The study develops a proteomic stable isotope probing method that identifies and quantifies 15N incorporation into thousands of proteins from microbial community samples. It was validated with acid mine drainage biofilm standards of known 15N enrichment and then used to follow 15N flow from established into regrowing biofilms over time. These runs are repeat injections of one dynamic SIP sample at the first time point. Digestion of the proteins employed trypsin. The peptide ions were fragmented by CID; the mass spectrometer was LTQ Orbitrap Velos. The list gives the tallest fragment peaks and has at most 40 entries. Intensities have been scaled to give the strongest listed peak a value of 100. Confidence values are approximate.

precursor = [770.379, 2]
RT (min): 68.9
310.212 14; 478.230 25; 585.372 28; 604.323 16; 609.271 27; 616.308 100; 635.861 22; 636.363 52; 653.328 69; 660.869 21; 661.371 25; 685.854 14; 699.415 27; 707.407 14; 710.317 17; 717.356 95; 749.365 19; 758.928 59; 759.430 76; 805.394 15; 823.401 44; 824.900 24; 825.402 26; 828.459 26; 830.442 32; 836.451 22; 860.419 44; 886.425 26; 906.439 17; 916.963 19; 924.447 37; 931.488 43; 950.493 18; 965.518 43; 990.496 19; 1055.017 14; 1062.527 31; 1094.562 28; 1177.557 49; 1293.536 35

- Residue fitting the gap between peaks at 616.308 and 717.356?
  Taking the difference yields 101.048, in agreement with threonine (T), residue mass 101.048.

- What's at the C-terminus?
  K = lysine.

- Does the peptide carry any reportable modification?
  Yes. On the peptide: deamidation on N4.

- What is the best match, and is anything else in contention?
  SFKN[Deamidated]MTITPGWEK
Confidence in the match: secure, 99%

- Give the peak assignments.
  b4: 478.230
b5: 609.271
y5: 616.308
y11^2+: 653.328
b6: 710.317
y6: 717.356
b7-18: 805.394
b7: 823.401
y7: 830.442
b8-18: 906.439
b8: 924.447
y8: 931.488
y9: 1062.527
y10: 1177.557

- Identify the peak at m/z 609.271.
  mz=609.271; ion=b5; description=the first 5 residues (SFKNM), charge 1+

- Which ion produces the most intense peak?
  Ion y5 is the peak at m/z 616.308: the last 5 residues (PGWEK), charge 1+.

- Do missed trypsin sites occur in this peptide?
  The chain stayed uncut after K3, which makes 1.

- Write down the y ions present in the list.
  y5, y6, y7, y8, y9, y10 and y11.